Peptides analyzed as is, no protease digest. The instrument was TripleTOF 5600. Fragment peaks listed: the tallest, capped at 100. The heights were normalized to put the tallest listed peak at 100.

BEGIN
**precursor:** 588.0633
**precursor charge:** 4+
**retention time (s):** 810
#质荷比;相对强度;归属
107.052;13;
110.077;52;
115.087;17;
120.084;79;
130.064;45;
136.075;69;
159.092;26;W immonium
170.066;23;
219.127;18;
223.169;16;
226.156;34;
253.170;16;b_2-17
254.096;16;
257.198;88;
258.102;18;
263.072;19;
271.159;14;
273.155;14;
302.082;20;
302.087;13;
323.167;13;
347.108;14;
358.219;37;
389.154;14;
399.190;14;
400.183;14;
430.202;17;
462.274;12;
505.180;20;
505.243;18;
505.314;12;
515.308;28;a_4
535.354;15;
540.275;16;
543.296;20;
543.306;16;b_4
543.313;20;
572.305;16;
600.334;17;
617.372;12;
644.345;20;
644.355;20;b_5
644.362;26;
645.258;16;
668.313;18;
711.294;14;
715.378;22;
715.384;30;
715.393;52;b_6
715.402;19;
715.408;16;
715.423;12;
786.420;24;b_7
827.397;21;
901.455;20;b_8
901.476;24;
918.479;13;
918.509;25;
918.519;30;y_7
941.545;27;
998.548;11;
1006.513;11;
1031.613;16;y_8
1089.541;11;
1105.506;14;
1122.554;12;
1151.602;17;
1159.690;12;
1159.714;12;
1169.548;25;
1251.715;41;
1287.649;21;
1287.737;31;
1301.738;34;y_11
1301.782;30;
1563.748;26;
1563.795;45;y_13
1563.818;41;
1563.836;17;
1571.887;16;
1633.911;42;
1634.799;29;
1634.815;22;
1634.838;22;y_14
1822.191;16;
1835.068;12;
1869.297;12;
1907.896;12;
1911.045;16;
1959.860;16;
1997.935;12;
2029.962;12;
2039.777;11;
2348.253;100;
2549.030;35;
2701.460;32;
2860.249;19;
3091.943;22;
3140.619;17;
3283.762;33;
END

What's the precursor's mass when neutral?
2348.224 Da [(m/z − 1.00728) × 4].

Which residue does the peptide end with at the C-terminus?
Alanine, written A.

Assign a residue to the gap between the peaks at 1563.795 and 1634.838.
Here the gap is 71.043, a match for alanine (A) with its residue mass of 71.037.

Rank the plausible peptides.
{"LRSWTAADM[+15.9949]AAQITKRKWEA": "confident, 99%"}

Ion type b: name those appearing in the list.
b4, b5, b6, b7 and b8.

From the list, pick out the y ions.
y7, y8, y11, y13 and y14.